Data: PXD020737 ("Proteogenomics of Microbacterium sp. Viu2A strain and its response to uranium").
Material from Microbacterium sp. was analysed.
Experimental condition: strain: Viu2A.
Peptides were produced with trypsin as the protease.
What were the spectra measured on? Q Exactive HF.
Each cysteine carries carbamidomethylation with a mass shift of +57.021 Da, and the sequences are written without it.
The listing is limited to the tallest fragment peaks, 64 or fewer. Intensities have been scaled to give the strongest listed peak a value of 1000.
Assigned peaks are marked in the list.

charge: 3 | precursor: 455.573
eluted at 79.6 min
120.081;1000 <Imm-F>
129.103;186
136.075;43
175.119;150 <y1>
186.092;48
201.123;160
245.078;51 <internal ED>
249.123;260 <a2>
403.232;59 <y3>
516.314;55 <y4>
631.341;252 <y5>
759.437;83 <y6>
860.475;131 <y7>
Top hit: FEDLTKDLLDR [confident, 99%]
Formula: C60H97N15O21; Monoisotopic mass: 1363.6983 Da; Matched intensity: 82%; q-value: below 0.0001; Observed mass: 1363.697 Da; Residues the ladder does not order: F1-L4, L9-D10